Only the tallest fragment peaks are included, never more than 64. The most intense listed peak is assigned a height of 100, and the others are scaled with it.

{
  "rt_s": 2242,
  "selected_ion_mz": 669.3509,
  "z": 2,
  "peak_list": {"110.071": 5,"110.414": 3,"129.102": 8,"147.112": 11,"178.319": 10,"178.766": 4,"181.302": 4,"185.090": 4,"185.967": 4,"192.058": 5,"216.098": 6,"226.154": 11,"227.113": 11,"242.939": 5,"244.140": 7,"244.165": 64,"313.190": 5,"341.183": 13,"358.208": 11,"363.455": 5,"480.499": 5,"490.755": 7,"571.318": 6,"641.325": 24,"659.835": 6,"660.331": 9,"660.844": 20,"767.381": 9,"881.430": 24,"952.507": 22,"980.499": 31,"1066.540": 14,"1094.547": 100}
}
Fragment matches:
y1-H2O: 129.102
y1: 147.112
y2-H2O: 226.154
b2-NH3: 227.113
b2: 244.140
y2: 244.165
y3-NH3: 341.183
y3: 358.208
b9(2+): 490.755
y5: 571.318
precursor-NH3(2+): 660.844
b7: 767.381
b8: 881.430
b9: 980.499
a10: 1066.540
b10: 1094.547
Top candidate: SRYFGGVNVNPK (confidence 0.99)
Modified residues: none | Formula: C60H92N18O17 | Mass error: -1.1 ppm | Intensity explained: 73% | Cleavages seen: 6 of 11 | Protein match: Large ribosomal subunit protein bL27m (FGENESH: predicted gene_1.686, A0A0K3C8M2) | Protein positions: 138-149

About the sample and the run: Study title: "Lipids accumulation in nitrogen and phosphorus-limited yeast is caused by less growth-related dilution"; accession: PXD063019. Species in the dataset: Yarrowia lipolytica and Rhodotorula toruloides. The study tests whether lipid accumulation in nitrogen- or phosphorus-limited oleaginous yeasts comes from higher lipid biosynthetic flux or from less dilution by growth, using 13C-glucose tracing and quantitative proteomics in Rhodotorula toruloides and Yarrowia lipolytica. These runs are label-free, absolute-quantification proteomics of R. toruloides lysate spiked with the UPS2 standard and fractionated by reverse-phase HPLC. The sample: strain: IFO0880; material: cells; method: label-free data-dependent acquisition, Orbitrap Fusion Lumos. Protease for the digest: trypsin. MS2 fragmentation method: HCD.